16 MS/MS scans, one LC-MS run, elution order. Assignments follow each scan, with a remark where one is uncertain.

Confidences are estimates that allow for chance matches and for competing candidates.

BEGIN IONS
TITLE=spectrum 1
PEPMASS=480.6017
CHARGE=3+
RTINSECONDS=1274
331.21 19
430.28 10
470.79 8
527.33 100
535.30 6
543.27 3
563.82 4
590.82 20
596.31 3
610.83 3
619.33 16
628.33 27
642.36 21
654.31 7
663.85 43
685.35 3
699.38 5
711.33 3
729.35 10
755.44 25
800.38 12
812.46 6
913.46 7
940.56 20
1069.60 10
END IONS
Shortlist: {"LAE(+57.02)EGKLDPVVGR": 0.55, "LAEE(+57.02)GKLDPVVGR": 0.15}
Same sequence; the site is what is uncertain.
Peaks accounted for for the first candidate:
- y3, 331.21
- y4, 430.28
- y9²⁺, 470.79
- y5, 527.33
- y10²⁺, 535.30
- b11-NH3²⁺, 596.31
- y11-H2O²⁺, 619.33
- y11²⁺, 628.33
- y6, 642.36
- y12²⁺, 663.85
- b6, 685.35
- y7, 755.44
- b8, 913.46
- y9, 940.56
- y10, 1069.60

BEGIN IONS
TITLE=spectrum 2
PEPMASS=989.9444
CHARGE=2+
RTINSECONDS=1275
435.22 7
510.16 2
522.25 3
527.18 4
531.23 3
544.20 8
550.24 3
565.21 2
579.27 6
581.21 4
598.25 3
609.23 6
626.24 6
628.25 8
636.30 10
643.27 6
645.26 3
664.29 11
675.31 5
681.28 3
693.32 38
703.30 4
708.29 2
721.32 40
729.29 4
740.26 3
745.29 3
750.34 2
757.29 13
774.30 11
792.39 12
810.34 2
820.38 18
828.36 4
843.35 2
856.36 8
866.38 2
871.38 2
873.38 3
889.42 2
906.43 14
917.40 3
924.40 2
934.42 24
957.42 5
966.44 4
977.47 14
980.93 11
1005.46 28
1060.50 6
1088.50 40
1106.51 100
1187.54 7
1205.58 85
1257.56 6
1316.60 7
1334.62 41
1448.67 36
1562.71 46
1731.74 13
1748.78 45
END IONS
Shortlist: {"MVGENNEVT(+27.99)ANVGGGSSSNK": 0.50, "MVGENNEVTANVGGGS(+27.99)SSNK": 0.15}
Same sequence; the site is what is uncertain.
Peaks accounted for for the first candidate:
- y4, 435.22
- y5, 522.25
- b5, 531.23
- y7, 636.30
- y8-H2O, 675.31
- y8, 693.32
- b7-NH3, 757.29
- y9, 792.39
- b8-NH3, 856.36
- y18-NH3²⁺, 866.38
- b8, 873.38
- y10, 906.43
- y11, 977.47
- parent-H2O²⁺, 980.93
- y12-H2O, 1088.50
- y12, 1106.51
- y13, 1205.58
- y14-H2O, 1316.60
- y14, 1334.62
- y15, 1448.67
- y16, 1562.71
- y18-NH3, 1731.74
- y18, 1748.78

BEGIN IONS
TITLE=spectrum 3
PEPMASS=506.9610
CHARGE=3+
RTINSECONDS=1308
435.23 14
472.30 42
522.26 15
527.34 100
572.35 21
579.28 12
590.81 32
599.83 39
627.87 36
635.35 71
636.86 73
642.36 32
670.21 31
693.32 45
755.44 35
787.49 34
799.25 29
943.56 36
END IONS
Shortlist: {"FVESLGVEK(+57.02)IGKR": 0.15, "FVESLGVEKIGK(+57.02)R": 0.15, "FVESLGVE(+57.02)KIGKR": 0.05}
Same sequence; the site is what is uncertain.
Peaks accounted for for the first candidate:
- y8²⁺, 472.30
- y10²⁺, 572.35
- b11-H2O²⁺, 599.83
- y11-H2O²⁺, 627.87
- y11²⁺, 636.86
- y6, 787.49
- y8, 943.56

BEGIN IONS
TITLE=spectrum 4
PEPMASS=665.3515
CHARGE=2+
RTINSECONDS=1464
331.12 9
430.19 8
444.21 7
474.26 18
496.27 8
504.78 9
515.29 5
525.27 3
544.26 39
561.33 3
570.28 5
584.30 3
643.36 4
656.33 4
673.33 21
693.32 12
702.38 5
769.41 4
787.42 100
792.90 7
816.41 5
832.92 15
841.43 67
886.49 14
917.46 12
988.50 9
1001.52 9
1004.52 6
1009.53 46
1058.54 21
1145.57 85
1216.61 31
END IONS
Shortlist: {"IASGDVPETIE(+14.02)GK": 0.60, "IASGDVPE(+14.02)TIEGK": 0.20, "IASGDVPETIEGK(+14.02)": 0.05}
Same sequence; the site is what is uncertain.
Peaks accounted for for the first candidate:
- b5, 444.21
- b6-H2O, 525.27
- y5, 561.33
- y7-H2O, 769.41
- y7, 787.42
- y8, 886.49
- y9, 1001.52
- y10, 1058.54
- y11, 1145.57
- y12, 1216.61

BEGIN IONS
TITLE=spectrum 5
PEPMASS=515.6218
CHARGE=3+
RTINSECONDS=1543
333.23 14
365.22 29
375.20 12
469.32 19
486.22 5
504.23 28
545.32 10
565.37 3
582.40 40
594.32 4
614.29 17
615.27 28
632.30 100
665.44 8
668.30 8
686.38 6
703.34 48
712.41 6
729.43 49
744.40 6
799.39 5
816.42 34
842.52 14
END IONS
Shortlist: {"(+57.02)-AIKVIM(+15.99)LAQEEAR": 0.40, "AIK(+57.02)VIM(+15.99)LAQEEAR": 0.30}
Same sequence; the site is what is uncertain.
Peaks accounted for for the first candidate:
- b6²⁺, 365.22
- y3, 375.20
- b4, 469.32
- y4-H2O, 486.22
- b5-NH3, 565.37
- b5, 582.40
- y5-H2O, 614.29
- y5-NH3, 615.27
- y5, 632.30
- b6-CH4SO, 665.44
- y6, 703.34
- b6-NH3, 712.41
- b6, 729.43
- y7-NH3, 799.39
- y7, 816.42
- b7, 842.52

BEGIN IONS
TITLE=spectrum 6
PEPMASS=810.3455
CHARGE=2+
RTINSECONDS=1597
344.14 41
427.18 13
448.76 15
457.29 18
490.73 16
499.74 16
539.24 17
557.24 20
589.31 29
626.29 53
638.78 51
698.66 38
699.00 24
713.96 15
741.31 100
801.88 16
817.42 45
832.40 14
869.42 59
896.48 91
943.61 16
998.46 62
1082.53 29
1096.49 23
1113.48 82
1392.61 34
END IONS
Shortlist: {"DLDYDEKDSSYNR": 0.99}
Modifications: none
Molecular formula: C67H98N18O29
Precursor mass error: +1.1 ppm
Cleavages seen: 6 of 12
Peaks accounted for:
- y8-H2O²⁺, 490.73
- y9²⁺, 557.24
- y5, 626.29
- y10²⁺, 638.78
- y6, 741.31
- y7, 869.42
- y8, 998.46
- y9, 1113.48

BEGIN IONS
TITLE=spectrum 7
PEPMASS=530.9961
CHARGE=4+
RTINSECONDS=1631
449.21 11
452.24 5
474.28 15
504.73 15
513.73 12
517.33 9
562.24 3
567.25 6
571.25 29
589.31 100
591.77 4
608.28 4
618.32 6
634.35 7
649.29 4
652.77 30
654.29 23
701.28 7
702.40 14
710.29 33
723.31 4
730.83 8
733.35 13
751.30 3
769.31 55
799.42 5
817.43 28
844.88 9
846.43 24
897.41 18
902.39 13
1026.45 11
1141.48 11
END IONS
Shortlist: {"RIGFDLDYDEKDSS(+27.99)YNR": 0.85}
Modifications: formylation on S14
Molecular formula: C91H133N25O34
Precursor mass error: +5.0 ppm
Cleavages seen: 10 of 16
Peaks accounted for:
- y7²⁺, 449.21
- b4, 474.28
- y8-H2O²⁺, 504.73
- y8²⁺, 513.73
- y9-H2O²⁺, 562.24
- y4, 567.25
- y9²⁺, 571.25
- b5, 589.31
- y10²⁺, 652.77
- y5, 654.29
- y11-H2O²⁺, 701.28
- b6, 702.40
- y11²⁺, 710.29
- y6-H2O, 751.30
- y6, 769.31
- b7-H2O, 799.42
- b7, 817.43
- y7, 897.41
- y8, 1026.45
- y9, 1141.48

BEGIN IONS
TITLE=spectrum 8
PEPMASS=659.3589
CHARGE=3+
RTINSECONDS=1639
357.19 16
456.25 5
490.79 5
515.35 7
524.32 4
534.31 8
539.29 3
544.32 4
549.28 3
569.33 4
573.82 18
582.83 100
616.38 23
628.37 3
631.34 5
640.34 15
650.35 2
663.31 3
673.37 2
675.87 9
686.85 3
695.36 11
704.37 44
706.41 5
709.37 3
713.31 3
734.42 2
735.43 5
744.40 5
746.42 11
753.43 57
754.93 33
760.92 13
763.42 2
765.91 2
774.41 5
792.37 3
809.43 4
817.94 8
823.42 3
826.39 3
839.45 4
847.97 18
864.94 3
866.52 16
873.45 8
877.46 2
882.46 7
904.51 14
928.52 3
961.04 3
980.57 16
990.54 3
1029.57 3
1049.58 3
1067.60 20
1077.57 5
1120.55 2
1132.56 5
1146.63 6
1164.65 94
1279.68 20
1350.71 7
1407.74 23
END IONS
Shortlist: {"VLENLGADPSNIHTQVIR": 0.75}
Peaks accounted for:
- b4, 456.25
- y8²⁺, 490.79
- y9²⁺, 534.31
- int PSNIH, 549.28
- b5, 569.33
- y10-H2O²⁺, 573.82
- y10²⁺, 582.83
- y5, 616.38
- y11-H2O²⁺, 631.34
- y11²⁺, 640.34
- y12²⁺, 675.87
- y13-H2O²⁺, 695.36
- y13²⁺, 704.37
- y6-H2O, 735.43
- y6, 753.43
- y14²⁺, 760.92
- y15-NH3²⁺, 809.43
- y15²⁺, 817.94
- y7, 866.52
- y16-H2O²⁺, 873.45
- y16²⁺, 882.46
- y8, 980.57
- y9-H2O, 1049.58
- y9, 1067.60
- y10-H2O, 1146.63
- y10, 1164.65
- y11, 1279.68
- y12, 1350.71
- y13, 1407.74

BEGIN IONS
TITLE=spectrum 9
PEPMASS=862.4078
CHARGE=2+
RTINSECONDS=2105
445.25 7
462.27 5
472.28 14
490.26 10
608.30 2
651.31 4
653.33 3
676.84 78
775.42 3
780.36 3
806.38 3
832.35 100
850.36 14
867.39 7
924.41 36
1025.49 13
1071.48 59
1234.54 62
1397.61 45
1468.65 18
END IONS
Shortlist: {"ALAAYYFGSEEAM(+31.99)IR": 0.85}
Modifications: dioxidation on M13
Molecular formula: C77H114N18O25S
Precursor mass error: +5.1 ppm
Cleavages seen: 8 of 14
Peaks accounted for:
- a5, 462.27
- b5, 490.26
- y5, 651.31
- b6, 653.33
- y6, 780.36
- y7-NH3, 850.36
- y7, 867.39
- y8, 924.41
- y9, 1071.48
- y10, 1234.54
- y11, 1397.61
- y12, 1468.65

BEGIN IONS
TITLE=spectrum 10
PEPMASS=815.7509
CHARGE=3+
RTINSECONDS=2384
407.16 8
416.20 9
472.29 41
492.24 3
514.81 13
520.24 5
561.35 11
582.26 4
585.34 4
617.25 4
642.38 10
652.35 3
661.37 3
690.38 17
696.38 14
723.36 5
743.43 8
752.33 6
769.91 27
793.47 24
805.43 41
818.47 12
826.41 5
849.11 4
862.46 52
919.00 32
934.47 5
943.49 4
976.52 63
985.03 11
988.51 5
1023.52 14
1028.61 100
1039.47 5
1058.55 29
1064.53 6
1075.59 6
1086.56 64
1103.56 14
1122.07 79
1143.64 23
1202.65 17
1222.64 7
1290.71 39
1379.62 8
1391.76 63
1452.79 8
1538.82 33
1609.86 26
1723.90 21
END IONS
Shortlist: {"TTAGYDLNAFTFDPIKESIVSR": 0.99}
Modifications: none
Molecular formula: C110H169N27O36
Precursor mass error: +3.5 ppm
Cleavages seen: 13 of 21
From protein: Thiamine thiazole synthase, chloroplastic (THI1, Q38814)
Peaks accounted for:
- int AGYD, 407.16
- y9²⁺, 514.81
- y6, 690.38
- y12²⁺, 696.38
- y13²⁺, 769.91
- y14²⁺, 805.43
- y7, 818.47
- y15²⁺, 862.46
- y16²⁺, 919.00
- y17²⁺, 976.52
- y9, 1028.61
- y19²⁺, 1086.56
- y20²⁺, 1122.07
- y10, 1143.64
- y11, 1290.71
- y12, 1391.76
- y13, 1538.82
- y14, 1609.86
- y15, 1723.90

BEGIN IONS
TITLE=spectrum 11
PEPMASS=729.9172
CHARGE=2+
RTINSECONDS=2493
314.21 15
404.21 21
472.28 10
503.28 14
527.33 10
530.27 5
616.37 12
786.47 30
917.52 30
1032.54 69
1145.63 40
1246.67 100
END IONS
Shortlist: {"VITLDMGLLVAGT(+27.99)K": 0.85}
Modifications: formylation on T13
Molecular formula: C65H115N15O20S
Precursor mass error: +2.4 ppm
Cleavages seen: 8 of 13
Peaks accounted for:
- y4, 404.21
- y5, 503.28
- y6, 616.37
- y8, 786.47
- y9, 917.52
- y10, 1032.54
- y11, 1145.63
- y12, 1246.67

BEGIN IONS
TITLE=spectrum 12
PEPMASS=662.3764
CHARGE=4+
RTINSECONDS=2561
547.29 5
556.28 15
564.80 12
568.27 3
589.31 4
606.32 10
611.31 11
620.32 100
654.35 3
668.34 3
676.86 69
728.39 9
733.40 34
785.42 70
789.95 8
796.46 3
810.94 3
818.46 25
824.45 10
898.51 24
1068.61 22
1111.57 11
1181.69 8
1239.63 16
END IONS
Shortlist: {"RLGHNFVGTEQILLGLIGEGT(-18.01)GIAAK": 0.20, "RLGHNFVGTEQILLGLIGE(-18.01)GTGIAAK": 0.15}
Same sequence; the site is what is uncertain.
Peaks accounted for for the first candidate:
- b10-H2O²⁺, 547.29
- b10²⁺, 556.28
- b11-H2O²⁺, 611.31
- b11²⁺, 620.32
- b12-NH3²⁺, 668.34
- b12²⁺, 676.86
- y8, 728.39
- b13²⁺, 733.40
- y9, 785.42
- b14²⁺, 789.95
- a7, 796.46
- b15²⁺, 818.46
- b7, 824.45
- y10, 898.51
- y12, 1068.61
- b10, 1111.57
- y13, 1181.69
- b11, 1239.63

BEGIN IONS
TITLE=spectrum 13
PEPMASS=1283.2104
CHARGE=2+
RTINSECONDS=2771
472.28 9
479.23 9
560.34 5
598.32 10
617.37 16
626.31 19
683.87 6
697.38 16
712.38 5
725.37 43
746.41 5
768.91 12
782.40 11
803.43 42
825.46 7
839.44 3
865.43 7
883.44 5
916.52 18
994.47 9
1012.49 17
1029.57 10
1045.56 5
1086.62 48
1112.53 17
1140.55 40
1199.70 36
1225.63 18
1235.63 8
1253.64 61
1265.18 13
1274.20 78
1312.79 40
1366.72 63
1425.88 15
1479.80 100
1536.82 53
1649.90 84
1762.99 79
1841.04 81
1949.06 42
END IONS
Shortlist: {"LGH(+57.02)NFVGTEQILLGLIGEGTGIAAK": 0.40, "(+57.02)-LGHNFVGTEQILLGLIGEGTGIAAK": 0.30}
Same sequence; the site is what is uncertain.
Peaks accounted for for the first candidate:
- b4, 479.23
- y6, 560.34
- y7, 617.37
- b5, 626.31
- b12²⁺, 683.87
- a6, 697.38
- b6, 725.37
- y8, 746.41
- b14²⁺, 768.91
- b7, 782.40
- y9, 803.43
- b15²⁺, 825.46
- b8-H2O, 865.43
- b8, 883.44
- y10, 916.52
- b9-H2O, 994.47
- b9, 1012.49
- b20-NH3²⁺, 1045.56
- y12, 1086.62
- b10, 1140.55
- y13, 1199.70
- a11, 1225.63
- b11-H2O, 1235.63
- b11, 1253.64
- parent-H2O²⁺, 1274.20
- y14, 1312.79
- b12, 1366.72
- y15, 1425.88
- b13, 1479.80
- b14, 1536.82
- b15, 1649.90
- b16, 1762.99
- y19, 1841.04
- b18, 1949.06

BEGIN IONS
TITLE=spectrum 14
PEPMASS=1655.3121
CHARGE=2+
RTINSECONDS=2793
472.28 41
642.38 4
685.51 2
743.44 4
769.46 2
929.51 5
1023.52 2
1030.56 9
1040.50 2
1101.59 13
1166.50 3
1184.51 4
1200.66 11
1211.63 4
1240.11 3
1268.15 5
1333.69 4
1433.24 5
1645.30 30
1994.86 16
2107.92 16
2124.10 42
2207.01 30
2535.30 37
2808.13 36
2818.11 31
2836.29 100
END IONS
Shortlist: {"AENEAEEGGPTVTESDIQHIVATWTGIPVEK isolated at M+2": 0.90}
Modifications: none
Molecular formula: C143H223N37O53
Cleavages seen: 10 of 30
Peaks accounted for:
- y4, 472.28
- y6, 642.38
- y7, 743.44
- y8, 929.51
- y9, 1030.56
- y10, 1101.59
- b12-H2O, 1166.50
- b12, 1184.51
- y11, 1200.66
- y24²⁺, 1268.15
- parent-H2O²⁺, 1645.30
- b19, 1994.86
- b20, 2107.92
- y19, 2124.10
- b21, 2207.01
- y24, 2535.30
- b27, 2836.29

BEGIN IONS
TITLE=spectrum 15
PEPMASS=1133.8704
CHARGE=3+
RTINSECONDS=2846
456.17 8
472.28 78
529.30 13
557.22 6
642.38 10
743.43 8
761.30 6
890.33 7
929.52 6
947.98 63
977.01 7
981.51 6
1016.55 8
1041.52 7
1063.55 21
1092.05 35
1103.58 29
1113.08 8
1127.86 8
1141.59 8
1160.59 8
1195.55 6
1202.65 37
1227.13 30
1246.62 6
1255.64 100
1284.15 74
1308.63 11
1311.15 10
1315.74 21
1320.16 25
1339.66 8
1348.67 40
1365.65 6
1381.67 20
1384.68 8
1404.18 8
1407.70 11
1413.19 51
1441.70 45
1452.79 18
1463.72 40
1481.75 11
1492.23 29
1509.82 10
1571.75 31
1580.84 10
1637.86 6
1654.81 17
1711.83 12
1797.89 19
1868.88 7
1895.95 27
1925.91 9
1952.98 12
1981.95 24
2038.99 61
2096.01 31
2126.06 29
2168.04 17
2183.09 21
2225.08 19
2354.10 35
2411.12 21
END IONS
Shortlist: {"AE(+57.02)SETGEEGPMVTESDIQHIVSSWTGIPVEK": 0.45, "(+57.02)-AESETGEEGPMVTESDIQHIVSSWTGIPVEK": 0.15, "AESE(+57.02)TGEEGPMVTESDIQHIVSSWTGIPVEK": 0.05, "AESETGEEGPMVTESD(+57.02)IQHIVSSWTGIPVEK": 0.05}
Same sequence; the site is what is uncertain.
Peaks accounted for for the first candidate:
- b4-H2O, 456.17
- y4, 472.28
- b5-H2O, 557.22
- y6, 642.38
- y7, 743.43
- b7, 761.30
- b8, 890.33
- y8, 929.52
- y9, 1016.55
- y19²⁺, 1063.55
- y10, 1103.58
- y20²⁺, 1113.08
- parent-H2O³⁺, 1127.86
- y11, 1202.65
- y22²⁺, 1227.13
- y23-H2O²⁺, 1246.62
- y23²⁺, 1255.64
- y24-H2O²⁺, 1311.15
- y12, 1315.74
- y24²⁺, 1320.16
- y25²⁺, 1384.68
- y26-H2O²⁺, 1404.18
- y26²⁺, 1413.19
- y13, 1452.79
- y27²⁺, 1463.72
- y29²⁺, 1571.75
- y14, 1580.84

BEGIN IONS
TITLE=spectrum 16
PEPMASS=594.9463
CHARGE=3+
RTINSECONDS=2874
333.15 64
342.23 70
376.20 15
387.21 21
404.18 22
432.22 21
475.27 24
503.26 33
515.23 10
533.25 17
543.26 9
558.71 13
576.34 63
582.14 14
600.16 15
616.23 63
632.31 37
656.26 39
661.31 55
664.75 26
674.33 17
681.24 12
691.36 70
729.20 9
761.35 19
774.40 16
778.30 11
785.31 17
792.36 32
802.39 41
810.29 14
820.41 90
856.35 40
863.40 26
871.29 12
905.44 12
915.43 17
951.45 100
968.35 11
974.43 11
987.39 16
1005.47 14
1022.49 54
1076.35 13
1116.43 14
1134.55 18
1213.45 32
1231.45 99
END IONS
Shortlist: {"VGGFAAEEAMEDPIPIL and an aluminium ion in place of three protons (+23.958 Da), position not fixed by the fragments": 0.90}
Peaks accounted for:
- b5, 432.22
- a6, 475.27
- b6, 503.26
- b7, 632.31
- b8, 761.35
- y7-H2O, 802.39
- y7, 820.41
- y8, 951.45
- y9, 1022.49
- b11, 1116.43
- b12-H2O, 1213.45
- b12, 1231.45

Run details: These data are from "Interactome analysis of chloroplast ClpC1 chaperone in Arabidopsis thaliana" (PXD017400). The sample derives from Arabidopsis thaliana. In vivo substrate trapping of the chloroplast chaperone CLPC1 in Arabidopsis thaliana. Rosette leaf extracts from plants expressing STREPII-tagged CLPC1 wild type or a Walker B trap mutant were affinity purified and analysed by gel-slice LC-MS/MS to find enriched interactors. Recorded for this sample: material: rosette leaf, StrepTactin affinity eluate. The protease here was trypsin. The measurements were made on Q Exactive.